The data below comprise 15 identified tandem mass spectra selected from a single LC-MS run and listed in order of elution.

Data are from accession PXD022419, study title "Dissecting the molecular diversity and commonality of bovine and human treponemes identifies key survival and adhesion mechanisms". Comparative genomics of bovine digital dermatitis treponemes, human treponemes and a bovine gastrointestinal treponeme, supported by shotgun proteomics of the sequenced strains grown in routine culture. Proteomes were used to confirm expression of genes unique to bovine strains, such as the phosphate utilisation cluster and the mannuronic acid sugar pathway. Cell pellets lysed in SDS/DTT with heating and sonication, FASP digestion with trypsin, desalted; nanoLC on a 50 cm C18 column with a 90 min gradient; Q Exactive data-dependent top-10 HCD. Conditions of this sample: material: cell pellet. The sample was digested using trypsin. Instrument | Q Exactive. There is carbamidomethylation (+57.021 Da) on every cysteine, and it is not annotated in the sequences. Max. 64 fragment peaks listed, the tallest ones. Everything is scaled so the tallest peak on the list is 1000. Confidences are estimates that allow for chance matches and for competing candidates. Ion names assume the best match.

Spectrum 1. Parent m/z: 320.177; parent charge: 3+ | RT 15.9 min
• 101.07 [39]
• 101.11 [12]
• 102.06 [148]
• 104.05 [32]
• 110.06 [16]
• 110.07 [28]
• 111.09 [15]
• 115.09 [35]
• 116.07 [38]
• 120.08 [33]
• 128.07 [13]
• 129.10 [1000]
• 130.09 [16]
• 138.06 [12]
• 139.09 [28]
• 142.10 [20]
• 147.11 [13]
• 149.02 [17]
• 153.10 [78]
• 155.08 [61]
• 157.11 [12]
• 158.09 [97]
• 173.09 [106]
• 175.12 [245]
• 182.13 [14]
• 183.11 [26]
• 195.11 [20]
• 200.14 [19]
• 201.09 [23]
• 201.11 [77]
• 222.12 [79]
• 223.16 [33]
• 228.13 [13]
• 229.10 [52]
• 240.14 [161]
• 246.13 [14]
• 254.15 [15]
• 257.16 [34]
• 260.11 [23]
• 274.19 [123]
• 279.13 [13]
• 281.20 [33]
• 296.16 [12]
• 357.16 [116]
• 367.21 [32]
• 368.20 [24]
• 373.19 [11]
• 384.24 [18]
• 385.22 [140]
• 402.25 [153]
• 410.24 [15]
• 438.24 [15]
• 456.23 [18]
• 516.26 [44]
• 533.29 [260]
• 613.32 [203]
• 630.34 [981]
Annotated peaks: {"175.12": "y1 +R", "274.19": "y2 +V", "402.25": "y3 +Q", "533.29": "y4 +M", "630.34": "y5 +P", "201.09": "b2 +AE", "157.11": "y1-H2O", "158.09": "y1-NH3", "257.16": "y2-NH3", "384.24": "y3-H2O", "385.22": "y3-NH3", "516.26": "y4-NH3", "613.32": "y5-NH3", "173.09": "a2", "200.14": "int(QV-CO)", "201.11": "int(PM-CO)", "228.13": "int(QV)", "229.10": "int(PM)", "260.11": "int(MQ)", "357.16": "int(PMQ)", "456.23": "int(PMQV)", "101.07": "Q immonium", "101.11": "K immonium", "102.06": "E immonium", "104.05": "M immonium"}
Candidate: AEKPMQVR
Est. probability: 0.99

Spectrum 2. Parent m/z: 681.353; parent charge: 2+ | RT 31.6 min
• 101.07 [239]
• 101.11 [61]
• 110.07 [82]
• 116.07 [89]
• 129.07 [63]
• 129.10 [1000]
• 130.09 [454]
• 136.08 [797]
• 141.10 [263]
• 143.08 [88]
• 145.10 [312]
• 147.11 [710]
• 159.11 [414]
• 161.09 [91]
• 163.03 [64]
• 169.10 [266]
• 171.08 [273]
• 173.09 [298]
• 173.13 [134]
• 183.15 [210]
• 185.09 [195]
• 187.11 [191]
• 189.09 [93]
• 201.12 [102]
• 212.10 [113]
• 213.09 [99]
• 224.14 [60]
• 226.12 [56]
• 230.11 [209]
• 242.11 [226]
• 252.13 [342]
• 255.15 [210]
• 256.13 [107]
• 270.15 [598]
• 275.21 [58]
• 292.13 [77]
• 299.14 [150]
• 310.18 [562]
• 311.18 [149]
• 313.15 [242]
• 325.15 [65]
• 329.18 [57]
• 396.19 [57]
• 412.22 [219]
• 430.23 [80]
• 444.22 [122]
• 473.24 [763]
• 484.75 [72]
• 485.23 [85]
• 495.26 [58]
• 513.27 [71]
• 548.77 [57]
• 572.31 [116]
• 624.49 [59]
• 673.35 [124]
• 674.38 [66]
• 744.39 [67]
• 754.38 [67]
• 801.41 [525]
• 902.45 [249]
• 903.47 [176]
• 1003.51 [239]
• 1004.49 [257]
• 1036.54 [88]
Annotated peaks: {"147.11": "y1 +K", "310.18": "y2 +Y", "473.24": "y3 +Y", "572.31": "y4 +V", "673.35": "y5 +T", "744.39": "y6 +A", "801.41": "y7 +G", "902.45": "y8 +T", "1003.51": "y9 +T", "187.11": "b2 +VS", "129.10": "y1-H2O", "130.09": "y1-NH3", "169.10": "b2-H2O", "270.15": "b3-H2O", "159.11": "a2", "101.07": "int(GA-CO)", "129.07": "int(GA)", "145.10": "int(TA-CO)", "161.09": "int(ST-CO)", "171.08": "int(ST-H2O)", "173.09": "int(TA)", "173.13": "int(TV-CO)", "189.09": "int(ST)", "201.12": "int(TV)", "212.10": "int(TGA-H2O)", "230.11": "int(TGA)", "329.18": "int(GATV)", "101.11": "K immonium", "136.08": "Y immonium"}
Candidate: VSTATTGATVYYK
Est. probability: 0.99

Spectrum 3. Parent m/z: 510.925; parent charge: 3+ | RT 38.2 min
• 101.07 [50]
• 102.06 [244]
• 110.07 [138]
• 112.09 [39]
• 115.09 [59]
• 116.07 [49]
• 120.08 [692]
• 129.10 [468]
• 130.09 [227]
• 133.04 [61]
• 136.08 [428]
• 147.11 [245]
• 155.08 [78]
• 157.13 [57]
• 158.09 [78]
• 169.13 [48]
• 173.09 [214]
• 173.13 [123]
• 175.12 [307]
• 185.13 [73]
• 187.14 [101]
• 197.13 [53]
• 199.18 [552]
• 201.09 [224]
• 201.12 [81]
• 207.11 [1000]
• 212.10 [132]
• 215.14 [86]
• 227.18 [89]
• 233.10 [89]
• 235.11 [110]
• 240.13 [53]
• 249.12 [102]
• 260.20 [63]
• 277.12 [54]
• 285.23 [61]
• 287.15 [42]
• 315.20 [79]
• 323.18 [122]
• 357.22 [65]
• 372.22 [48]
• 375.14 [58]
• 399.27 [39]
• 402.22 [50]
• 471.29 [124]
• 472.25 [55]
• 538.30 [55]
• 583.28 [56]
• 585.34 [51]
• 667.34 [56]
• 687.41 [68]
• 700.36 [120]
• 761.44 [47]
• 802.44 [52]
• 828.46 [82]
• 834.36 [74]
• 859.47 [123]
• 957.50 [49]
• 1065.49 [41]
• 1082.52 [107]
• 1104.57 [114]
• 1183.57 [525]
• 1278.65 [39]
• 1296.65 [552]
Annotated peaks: {"175.12": "y1 +R", "538.30": "y4 +YTV", "667.34": "y5 +E", "1082.52": "y9", "1183.57": "y10 +T", "1296.65": "y11 +L", "235.11": "b2 +SF", "158.09": "y1-NH3", "357.22": "y3-H2O", "1065.49": "y9-NH3", "583.28": "y10-H2O 2+", "1278.65": "y11-H2O", "207.11": "a2", "173.13": "int(TV-CO)", "187.14": "int(LT-CO)", "197.13": "int(LT-H2O)", "201.12": "int(TV)", "215.14": "int(LT)", "102.06": "E immonium", "112.09": "R-NH3 immonium", "120.08": "F immonium", "136.08": "Y immonium"}
Candidate: SFLTSGRDEYTVR
Est. probability: 0.99
Likely interfering peptide: LIAEFEKDNPNIK, 3+, precursor 510.95. Ions: y1 147.11, b2 227.18, y2 260.20, y4 471.29, y5 585.34, y6 700.36, y8 957.50, y9 1104.57

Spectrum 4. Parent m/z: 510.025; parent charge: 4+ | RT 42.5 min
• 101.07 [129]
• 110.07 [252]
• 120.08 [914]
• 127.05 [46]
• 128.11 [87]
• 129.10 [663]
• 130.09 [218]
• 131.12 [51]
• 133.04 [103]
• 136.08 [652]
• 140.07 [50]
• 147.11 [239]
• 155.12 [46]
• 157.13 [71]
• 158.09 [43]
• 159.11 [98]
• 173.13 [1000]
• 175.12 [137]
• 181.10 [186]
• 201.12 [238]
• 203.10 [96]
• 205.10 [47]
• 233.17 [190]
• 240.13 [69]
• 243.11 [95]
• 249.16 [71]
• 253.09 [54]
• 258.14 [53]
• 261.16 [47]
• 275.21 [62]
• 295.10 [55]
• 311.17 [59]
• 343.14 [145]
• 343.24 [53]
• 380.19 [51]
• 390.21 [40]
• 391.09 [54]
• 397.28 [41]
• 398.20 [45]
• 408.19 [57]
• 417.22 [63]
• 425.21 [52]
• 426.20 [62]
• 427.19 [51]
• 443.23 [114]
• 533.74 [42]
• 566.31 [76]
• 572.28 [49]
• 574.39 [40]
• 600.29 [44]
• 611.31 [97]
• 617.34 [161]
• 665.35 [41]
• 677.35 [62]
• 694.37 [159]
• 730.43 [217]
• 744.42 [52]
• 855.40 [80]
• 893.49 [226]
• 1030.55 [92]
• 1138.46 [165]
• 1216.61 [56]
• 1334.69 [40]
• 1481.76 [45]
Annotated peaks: {"147.11": "y1 +K", "275.21": "y2 +K", "574.39": "y5 +TVV", "611.31": "y10 2+", "1334.69": "y11 +L", "1481.76": "y12 +F", "201.12": "b2 +SL", "258.14": "b3 +G", "443.23": "b5 +NA", "129.10": "y1-H2O", "130.09": "y1-NH3", "343.24": "y6-NH3 2+", "240.13": "b3-H2O", "425.21": "b5-H2O", "426.20": "b5-NH3", "173.13": "a2", "243.11": "int(GNA)", "391.09": "int(CDD)", "120.08": "F immonium", "133.04": "C(cam) immonium"}
Candidate: SLGNAIFLCDDEKTVVKK
Est. probability: 0.99
Likely interfering peptide: TVLADHYINITNR, 3+, precursor 510.61. Ions: y1 175.12, y3 390.21, y5 617.34, y6 730.43, y7 893.49, y8 1030.55, y10 1216.61

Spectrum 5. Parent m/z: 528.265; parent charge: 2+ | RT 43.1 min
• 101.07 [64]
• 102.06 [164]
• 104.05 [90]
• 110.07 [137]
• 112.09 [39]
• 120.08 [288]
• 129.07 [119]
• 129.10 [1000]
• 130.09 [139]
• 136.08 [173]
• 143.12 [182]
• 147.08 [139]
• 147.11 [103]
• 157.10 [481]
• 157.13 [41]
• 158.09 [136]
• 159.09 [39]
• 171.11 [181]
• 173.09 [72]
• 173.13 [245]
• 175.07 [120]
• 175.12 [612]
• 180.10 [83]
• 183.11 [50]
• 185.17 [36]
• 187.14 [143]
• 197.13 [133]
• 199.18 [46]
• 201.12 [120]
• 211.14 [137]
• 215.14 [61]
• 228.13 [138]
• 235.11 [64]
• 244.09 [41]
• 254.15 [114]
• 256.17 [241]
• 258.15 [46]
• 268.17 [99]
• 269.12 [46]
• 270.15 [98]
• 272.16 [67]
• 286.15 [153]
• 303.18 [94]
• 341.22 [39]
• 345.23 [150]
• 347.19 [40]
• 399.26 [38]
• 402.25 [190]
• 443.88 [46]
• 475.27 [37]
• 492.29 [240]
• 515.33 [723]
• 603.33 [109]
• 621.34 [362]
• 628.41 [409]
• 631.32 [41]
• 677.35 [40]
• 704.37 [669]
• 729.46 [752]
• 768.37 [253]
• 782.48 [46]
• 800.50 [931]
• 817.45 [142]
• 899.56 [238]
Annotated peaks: {"175.12": "y1 +R", "345.23": "y3 +GL", "492.29": "y4 +F", "621.34": "y5 +E", "768.37": "y6 +M[Oxidation]", "175.07": "b2 +SS", "158.09": "y1-NH3", "475.27": "y4-NH3", "603.33": "y5-H2O", "704.37": "y6-CH4SO", "817.45": "y7-CH4SO", "270.15": "b3-H2O", "147.08": "a2", "102.06": "E immonium", "104.05": "M immonium", "112.09": "R-NH3 immonium", "120.08": "F immonium"}
Candidate: SSIM[Oxidation]EFGLR
Est. probability: 0.99
Likely interfering peptide: GVVATIIVQR, 2+, precursor 528.33. Ions: b2 157.10, b3 256.17, y2 303.18, y3 402.25, y4 515.33, y5 628.41, y6 729.46, y7 800.50, y8 899.56

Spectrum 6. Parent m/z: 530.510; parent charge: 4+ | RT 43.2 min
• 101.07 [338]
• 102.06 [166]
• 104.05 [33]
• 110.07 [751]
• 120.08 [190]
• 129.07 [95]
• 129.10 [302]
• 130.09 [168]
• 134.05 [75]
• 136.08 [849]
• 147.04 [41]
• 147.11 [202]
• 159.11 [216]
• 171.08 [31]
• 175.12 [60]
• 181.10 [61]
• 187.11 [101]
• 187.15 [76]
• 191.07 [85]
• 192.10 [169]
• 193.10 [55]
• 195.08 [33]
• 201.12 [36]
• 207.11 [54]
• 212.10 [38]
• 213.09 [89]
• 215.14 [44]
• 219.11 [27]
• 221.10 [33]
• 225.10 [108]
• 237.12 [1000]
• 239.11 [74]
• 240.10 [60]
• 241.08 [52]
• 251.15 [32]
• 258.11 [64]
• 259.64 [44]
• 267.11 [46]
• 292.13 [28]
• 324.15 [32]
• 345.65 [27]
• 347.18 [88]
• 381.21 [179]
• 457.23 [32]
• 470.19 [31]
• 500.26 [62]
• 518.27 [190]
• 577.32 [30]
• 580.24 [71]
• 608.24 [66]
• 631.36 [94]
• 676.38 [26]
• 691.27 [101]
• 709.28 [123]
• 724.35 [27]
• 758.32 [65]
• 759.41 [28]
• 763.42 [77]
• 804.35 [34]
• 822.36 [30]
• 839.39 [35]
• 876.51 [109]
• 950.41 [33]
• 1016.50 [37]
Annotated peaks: {"147.11": "y1 +K", "381.21": "y3 +SF", "518.27": "y4 +H", "259.64": "y4 2+", "631.36": "y5 +I", "759.41": "y6 +Q", "1016.50": "y8 +QE", "129.10": "y1-H2O", "130.09": "y1-NH3", "500.26": "y4-H2O", "237.12": "a2", "187.15": "int(TL-CO)", "215.14": "int(TL)", "221.10": "int(HT-H2O)", "225.10": "int(HS)", "239.11": "int(HT)", "240.10": "int(QE-H2O)", "251.15": "int(IH)", "258.11": "int(QE)", "267.11": "int(EH)", "292.13": "int(YQ)", "102.06": "E immonium", "110.07": "H immonium", "120.08": "F immonium", "136.08": "Y immonium"}
Candidate: TYQETEHTLQEQIHSFK
Est. probability: 0.90

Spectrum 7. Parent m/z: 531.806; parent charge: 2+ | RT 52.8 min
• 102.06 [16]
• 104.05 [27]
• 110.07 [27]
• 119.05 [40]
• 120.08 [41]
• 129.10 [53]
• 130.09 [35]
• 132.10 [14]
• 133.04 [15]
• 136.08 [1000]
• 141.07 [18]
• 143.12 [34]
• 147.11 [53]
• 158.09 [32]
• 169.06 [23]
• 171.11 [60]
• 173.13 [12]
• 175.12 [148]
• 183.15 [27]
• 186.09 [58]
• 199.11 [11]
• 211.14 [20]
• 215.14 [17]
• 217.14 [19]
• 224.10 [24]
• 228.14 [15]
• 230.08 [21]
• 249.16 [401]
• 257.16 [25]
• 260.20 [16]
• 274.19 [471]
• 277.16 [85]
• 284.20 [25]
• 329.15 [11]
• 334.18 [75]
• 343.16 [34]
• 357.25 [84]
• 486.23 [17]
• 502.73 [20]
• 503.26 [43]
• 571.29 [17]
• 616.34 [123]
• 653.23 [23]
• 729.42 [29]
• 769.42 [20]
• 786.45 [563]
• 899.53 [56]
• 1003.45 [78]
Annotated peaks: {"175.12": "y1 +R", "274.19": "y2 +V", "503.26": "y4 +ND", "616.34": "y5 +L", "729.42": "y6 +L", "786.45": "y7 +G", "899.53": "y8 +L", "277.16": "b2 +YL", "334.18": "b3 +G", "158.09": "y1-NH3", "257.16": "y2-NH3", "486.23": "y4-NH3", "769.42": "y7-NH3", "249.16": "a2", "143.12": "int(LG-CO)", "171.11": "int(LG)", "228.14": "int(LN)", "230.08": "int(ND)", "284.20": "int(LGL)", "329.15": "int(NDV)", "343.16": "int(LND)", "136.08": "Y immonium"}
Candidate: YLGLLNDVR
Est. probability: 0.90

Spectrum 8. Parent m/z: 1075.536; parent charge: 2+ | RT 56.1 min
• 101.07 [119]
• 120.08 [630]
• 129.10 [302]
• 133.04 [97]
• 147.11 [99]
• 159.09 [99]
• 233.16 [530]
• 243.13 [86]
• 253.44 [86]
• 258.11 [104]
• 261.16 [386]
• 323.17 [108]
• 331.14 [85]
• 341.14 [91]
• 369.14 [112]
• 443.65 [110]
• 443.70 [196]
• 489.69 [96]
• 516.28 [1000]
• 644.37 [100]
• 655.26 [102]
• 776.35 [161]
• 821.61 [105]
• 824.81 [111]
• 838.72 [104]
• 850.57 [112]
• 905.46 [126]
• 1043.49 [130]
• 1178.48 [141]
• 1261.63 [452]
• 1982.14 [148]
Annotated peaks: {"147.11": "y1 +K", "516.28": "y5", "644.37": "y6 +K", "905.46": "y8 +CT", "1261.63": "y11 +WGL", "261.16": "b2 +FL", "776.35": "b7", "129.10": "y1-H2O", "233.16": "a2", "243.13": "int(LE)", "258.11": "int(EGA)", "101.07": "Q immonium", "120.08": "F immonium", "133.04": "C(cam) immonium", "159.09": "W immonium"}
Candidate: FLEEGAEIWGLCTKPSQGK
Est. probability: 0.90

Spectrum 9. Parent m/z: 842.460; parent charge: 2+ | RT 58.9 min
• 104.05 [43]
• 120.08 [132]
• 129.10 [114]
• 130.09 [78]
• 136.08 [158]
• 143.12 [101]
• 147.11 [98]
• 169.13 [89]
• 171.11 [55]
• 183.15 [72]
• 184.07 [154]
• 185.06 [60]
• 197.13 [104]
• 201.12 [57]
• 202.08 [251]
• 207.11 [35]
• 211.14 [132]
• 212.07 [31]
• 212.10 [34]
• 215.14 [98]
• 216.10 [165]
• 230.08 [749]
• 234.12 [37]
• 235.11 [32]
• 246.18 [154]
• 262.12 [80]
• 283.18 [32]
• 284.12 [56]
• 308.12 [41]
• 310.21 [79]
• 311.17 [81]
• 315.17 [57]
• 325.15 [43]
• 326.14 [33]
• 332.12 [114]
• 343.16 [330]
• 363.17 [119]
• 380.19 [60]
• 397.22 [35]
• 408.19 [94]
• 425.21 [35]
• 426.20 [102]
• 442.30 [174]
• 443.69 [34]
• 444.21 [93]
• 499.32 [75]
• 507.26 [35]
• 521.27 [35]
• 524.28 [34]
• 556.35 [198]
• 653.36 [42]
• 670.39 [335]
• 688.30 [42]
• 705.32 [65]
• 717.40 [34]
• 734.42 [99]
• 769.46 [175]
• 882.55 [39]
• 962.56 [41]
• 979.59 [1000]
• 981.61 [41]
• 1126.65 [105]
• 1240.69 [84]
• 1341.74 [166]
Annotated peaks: {"147.11": "y1 +K", "246.18": "y2 +V", "442.30": "y4 +PV", "499.32": "y5 +G", "556.35": "y6 +G", "670.39": "y7 +N", "769.46": "y8 +V", "882.55": "y9 +L", "979.59": "y10 +P", "1341.74": "y13 +TNF", "230.08": "b2 +ND", "343.16": "b3 +I", "444.21": "b4 +T", "705.32": "b6 +NF", "129.10": "y1-H2O", "130.09": "y1-NH3", "653.36": "y7-NH3", "962.56": "y10-NH3", "212.07": "b2-H2O", "325.15": "b3-H2O", "326.14": "b3-NH3", "426.20": "b4-H2O", "688.30": "b6-NH3", "202.08": "a2", "315.17": "a3", "169.13": "int(PV-CO)", "183.15": "int(PL-CO)", "197.13": "int(PV)", "211.14": "int(PL)", "212.10": "int(GGP)", "215.14": "int(IT)", "216.10": "int(TN)", "234.12": "int(NF-CO)", "262.12": "int(NF)", "310.21": "int(PLV)", "311.17": "int(GGPV)", "363.17": "int(TNF)", "120.08": "F immonium"}
Candidate: NDITNFPLVNGGPVVK
Est. probability: 0.99

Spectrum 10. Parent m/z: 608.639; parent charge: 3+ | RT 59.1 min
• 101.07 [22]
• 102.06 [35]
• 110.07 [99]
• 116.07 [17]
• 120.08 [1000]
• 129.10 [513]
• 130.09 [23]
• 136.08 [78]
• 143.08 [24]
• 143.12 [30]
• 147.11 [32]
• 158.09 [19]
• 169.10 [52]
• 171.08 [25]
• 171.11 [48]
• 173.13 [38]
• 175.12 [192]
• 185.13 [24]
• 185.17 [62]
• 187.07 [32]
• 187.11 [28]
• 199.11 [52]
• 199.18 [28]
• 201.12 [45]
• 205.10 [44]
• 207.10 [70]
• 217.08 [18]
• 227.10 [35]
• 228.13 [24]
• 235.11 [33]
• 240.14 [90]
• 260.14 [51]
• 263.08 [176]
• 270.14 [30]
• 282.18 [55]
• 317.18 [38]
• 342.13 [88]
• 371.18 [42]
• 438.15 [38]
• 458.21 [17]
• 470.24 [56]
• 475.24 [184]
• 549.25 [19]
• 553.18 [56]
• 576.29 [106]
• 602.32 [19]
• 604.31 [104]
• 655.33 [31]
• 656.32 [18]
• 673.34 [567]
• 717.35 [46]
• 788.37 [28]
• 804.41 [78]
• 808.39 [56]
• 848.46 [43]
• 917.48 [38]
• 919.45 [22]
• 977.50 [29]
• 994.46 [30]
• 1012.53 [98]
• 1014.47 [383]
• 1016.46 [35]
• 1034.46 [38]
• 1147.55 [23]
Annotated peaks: {"175.12": "y1 +R", "604.31": "y5", "808.39": "y7 +GF", "994.46": "y9 +AD", "201.12": "b2 +IS", "158.09": "y1-NH3", "270.14": "b3-H2O", "173.13": "a2", "228.13": "int(IGG)", "102.06": "E immonium", "120.08": "F immonium"}
Candidate: ISSMIGGLAADGFSENVR
Est. probability: 0.90

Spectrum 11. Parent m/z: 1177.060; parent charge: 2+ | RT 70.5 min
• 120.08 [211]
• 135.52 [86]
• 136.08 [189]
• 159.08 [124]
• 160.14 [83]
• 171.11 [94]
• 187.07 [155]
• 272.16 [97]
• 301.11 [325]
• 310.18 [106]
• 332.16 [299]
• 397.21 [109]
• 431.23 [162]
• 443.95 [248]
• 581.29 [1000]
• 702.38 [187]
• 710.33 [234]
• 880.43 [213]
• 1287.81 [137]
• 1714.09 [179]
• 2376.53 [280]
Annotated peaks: {"310.18": "y2 +YK", "397.21": "y3 +S", "581.29": "y5 +PS", "710.33": "y6 +E", "880.43": "y8 +GI", "187.07": "b2 +GE", "301.11": "b3 +N", "159.08": "a2", "171.11": "int(AV)", "272.16": "int(AVT)", "332.16": "int(PYA)", "431.23": "int(PYAV)", "120.08": "F immonium", "136.08": "Y immonium"}
Candidate: GENFSYMPYAVTLGIEPSSYK
Est. probability: 0.90

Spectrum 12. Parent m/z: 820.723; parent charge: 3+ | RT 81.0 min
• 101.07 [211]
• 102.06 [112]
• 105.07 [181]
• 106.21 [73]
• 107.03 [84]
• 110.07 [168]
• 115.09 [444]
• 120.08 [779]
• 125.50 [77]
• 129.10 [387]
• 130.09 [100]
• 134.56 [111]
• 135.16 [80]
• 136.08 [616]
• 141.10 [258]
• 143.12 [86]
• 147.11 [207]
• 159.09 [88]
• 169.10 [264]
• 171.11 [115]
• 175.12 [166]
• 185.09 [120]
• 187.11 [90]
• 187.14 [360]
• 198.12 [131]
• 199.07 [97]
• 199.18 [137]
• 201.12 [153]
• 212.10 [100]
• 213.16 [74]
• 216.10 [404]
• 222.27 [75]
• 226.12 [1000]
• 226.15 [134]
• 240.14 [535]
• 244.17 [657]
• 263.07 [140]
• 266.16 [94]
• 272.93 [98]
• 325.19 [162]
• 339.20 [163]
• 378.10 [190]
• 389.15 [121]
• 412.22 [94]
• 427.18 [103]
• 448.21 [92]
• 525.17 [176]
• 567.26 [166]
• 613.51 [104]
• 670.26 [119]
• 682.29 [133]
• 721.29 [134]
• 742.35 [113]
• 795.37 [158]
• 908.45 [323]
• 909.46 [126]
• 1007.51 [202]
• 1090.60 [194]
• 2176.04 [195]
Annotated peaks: {"147.11": "y1 +K", "244.17": "y2 +P", "567.26": "y4 +CY", "682.29": "y5 +D", "795.37": "y6 +I", "908.45": "y7 +I", "1007.51": "y8 +V", "216.10": "b2 +SQ", "129.10": "y1-H2O", "130.09": "y1-NH3", "226.15": "y2-H2O", "909.46": "y15-H2O 2+", "199.07": "b2-NH3", "325.19": "int(PQV)", "378.10": "int(DM[Oxidation]D)", "389.15": "int(IDC)", "525.17": "int(FDM[Oxidation]D)", "101.07": "Q immonium", "120.08": "F immonium", "136.08": "Y immonium"}
Candidate: SQFDM[Oxidation]DLFLDPQVIIDCYPK
Est. probability: 0.90

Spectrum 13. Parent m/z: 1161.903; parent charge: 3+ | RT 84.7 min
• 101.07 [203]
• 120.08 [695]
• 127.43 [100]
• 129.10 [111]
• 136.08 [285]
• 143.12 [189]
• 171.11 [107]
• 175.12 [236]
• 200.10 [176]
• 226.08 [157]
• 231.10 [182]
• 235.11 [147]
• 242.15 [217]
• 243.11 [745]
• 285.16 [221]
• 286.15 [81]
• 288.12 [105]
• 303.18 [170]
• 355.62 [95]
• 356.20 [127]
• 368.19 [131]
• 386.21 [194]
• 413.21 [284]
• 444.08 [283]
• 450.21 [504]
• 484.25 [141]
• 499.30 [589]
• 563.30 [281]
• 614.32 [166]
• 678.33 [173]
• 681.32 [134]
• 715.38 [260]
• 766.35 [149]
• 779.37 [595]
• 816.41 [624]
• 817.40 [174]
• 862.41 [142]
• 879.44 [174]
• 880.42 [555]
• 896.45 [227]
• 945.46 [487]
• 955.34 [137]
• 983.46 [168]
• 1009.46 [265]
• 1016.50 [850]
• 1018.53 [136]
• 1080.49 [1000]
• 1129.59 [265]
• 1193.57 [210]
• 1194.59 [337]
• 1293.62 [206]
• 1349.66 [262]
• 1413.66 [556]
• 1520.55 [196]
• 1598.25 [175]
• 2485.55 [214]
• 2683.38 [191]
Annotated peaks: {"175.12": "y1 +R", "303.18": "y2 +Q", "450.21": "y3 +M[Oxidation]", "563.30": "y4 +I", "678.33": "y5 +D", "779.37": "y6 +T", "880.42": "y7 +T", "1009.46": "y8 +E", "1080.49": "y9 +A", "1193.57": "y10 +L", "1413.66": "y12 +GY", "171.11": "b2 +GL", "285.16": "b3 +N", "413.21": "b4 +Q", "484.25": "b5 +A", "896.45": "b9", "286.15": "y2-NH3", "386.21": "y3-CH4SO", "499.30": "y4-CH4SO", "614.32": "y5-CH4SO", "715.38": "y6-CH4SO", "816.41": "y7-CH4SO", "862.41": "y7-H2O", "945.46": "y8-CH4SO", "1016.50": "y9-CH4SO", "1129.59": "y10-CH4SO", "1349.66": "y12-CH4SO", "766.35": "b8-NH3", "879.44": "b9-NH3", "143.12": "a2", "200.10": "int(QA)", "231.10": "int(TE)", "235.11": "int(SF)", "242.15": "int(IQ)", "243.11": "int(NQ)", "288.12": "int(TEG)", "101.07": "Q immonium", "120.08": "F immonium", "136.08": "Y immonium"}
Candidate: GLNQAGQNIQNGVSFIQATEGYLAETTDIM[Oxidation]QR
Est. probability: 0.99

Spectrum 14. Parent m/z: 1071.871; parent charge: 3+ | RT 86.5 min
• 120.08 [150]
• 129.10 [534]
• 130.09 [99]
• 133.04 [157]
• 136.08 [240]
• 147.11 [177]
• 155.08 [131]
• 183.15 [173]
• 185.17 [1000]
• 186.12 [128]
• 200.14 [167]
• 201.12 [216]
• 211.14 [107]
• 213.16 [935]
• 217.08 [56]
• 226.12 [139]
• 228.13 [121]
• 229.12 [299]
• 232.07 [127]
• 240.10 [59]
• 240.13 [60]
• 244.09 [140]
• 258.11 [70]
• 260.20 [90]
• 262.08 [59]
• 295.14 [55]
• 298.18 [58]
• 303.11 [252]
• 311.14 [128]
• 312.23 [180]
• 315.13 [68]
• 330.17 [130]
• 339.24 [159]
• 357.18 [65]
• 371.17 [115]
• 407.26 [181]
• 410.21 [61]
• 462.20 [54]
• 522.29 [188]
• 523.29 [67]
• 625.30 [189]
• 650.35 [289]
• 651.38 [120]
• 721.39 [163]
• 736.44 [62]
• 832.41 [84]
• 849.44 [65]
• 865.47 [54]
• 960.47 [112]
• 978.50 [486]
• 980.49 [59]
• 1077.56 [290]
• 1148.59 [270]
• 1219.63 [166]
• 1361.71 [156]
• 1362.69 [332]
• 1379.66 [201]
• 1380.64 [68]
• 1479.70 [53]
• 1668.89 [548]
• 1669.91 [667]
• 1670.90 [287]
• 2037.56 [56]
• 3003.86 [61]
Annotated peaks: {"147.11": "y1 +K", "260.20": "y2 +I", "407.26": "y3 +F", "522.29": "y4 +D", "650.35": "y6 +GA", "721.39": "y7 +A", "849.44": "y8 +Q", "1077.56": "y10 +VE", "1148.59": "y11 +A", "1219.63": "y12 +A", "1379.66": "y13 +C", "832.41": "y16 2+ +ANV", "213.16": "b2 +VI", "312.23": "b3 +V", "978.50": "b8", "129.10": "y1-H2O", "130.09": "y1-NH3", "185.17": "a2", "201.12": "int(LS)", "217.08": "int(SE)", "229.12": "int(VE)", "232.07": "int(CA)", "240.10": "int(EQ-H2O)", "244.09": "int(GAD)", "258.11": "int(EQ)", "262.08": "int(TC)", "303.11": "int(CAA)", "315.13": "int(AGAD)", "330.17": "int(VET)", "357.18": "int(VEQ)", "120.08": "F immonium", "133.04": "C(cam) immonium", "136.08": "Y immonium"}
Candidate: VIVETCYLSEKDIANVCAAVEQAGADFIK
Est. probability: 0.99

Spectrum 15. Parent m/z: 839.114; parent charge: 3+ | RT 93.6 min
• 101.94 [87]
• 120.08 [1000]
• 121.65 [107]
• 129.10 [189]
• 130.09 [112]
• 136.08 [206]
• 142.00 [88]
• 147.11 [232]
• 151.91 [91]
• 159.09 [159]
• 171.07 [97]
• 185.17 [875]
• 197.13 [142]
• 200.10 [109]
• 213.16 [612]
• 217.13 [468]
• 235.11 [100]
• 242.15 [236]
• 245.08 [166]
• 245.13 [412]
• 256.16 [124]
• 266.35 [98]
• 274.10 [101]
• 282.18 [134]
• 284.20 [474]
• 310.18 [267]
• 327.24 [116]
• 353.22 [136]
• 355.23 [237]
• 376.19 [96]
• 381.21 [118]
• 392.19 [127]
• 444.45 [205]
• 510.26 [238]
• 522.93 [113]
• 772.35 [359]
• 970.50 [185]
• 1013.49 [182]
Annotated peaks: {"147.11": "y1 +K", "310.18": "y2 +Y", "381.21": "y3 +A", "510.26": "y4 +E", "772.35": "y6 +FD", "1013.49": "y8 +QL", "213.16": "b2 +VI", "284.20": "b3 +A", "355.23": "b4 +A", "129.10": "y1-H2O", "130.09": "y1-NH3", "185.17": "a2", "327.24": "a4", "217.13": "int(PF-CO)", "235.11": "int(AY)", "242.15": "int(IQ)", "245.08": "int(DE)", "245.13": "int(PF)", "256.16": "int(IAA)", "274.10": "int(TGD)", "376.19": "int(LFD)", "392.19": "int(PFF)", "120.08": "F immonium", "136.08": "Y immonium"}
Candidate: VIAAVSLPFFTGDAIQLFDEAYK
Est. probability: 0.90